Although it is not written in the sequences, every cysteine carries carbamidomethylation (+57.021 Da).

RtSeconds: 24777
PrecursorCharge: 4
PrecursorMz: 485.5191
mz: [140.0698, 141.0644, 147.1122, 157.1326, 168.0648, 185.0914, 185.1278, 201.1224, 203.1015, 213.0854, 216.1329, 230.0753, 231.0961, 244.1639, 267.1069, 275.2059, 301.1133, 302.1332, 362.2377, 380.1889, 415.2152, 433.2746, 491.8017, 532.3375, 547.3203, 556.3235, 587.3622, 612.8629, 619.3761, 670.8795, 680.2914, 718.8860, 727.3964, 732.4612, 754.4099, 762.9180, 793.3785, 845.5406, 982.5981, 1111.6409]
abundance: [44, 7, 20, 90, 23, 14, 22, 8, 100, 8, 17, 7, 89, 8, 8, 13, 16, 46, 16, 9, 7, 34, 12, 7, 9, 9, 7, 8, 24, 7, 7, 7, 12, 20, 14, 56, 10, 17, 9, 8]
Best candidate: TEAIANDIEHLLSVASKK, probability 99%
Theoretical neutral mass: 1938.0422 Da
Explained intensity: 85%
Backbone bonds with an ion: 15 of 17
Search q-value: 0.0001
Order taken from the database: T1-E2, N6-D7
Ions assigned:
ion	m/z
y1	147.1122
y2	275.2059
y3	362.2377
y4	433.2746
y5	532.3375
y6	619.3761
y7	732.4612
y8	845.5406
y9	982.5981
y9^2+	491.8017
y10	1111.6409
y10^2+	556.3235
y11^2+	612.8629
y13^2+	727.3964
y14^2+	762.9180
b2	231.0961
b3	302.1332
b4	415.2152
y10-H2O^2+	547.3203
y13-NH3^2+	718.8860
y14-NH3^2+	754.4099
b2-H2O	213.0854
a2	203.1015
int. AI-CO	157.1326
int. AI	185.1278
int. LS	201.1224
int. SK	216.1329
int. ND	230.0753
int. EH	267.1069
int. AND	301.1133
int. IEH	380.1889

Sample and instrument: The sample was taken from Trichoplax sp. H2. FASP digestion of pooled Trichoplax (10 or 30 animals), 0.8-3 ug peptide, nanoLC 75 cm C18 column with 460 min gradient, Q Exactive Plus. Experimental condition: material: whole animals. Proteins were proteolysed with trypsin. For these spectra the fragmentation method was HCD.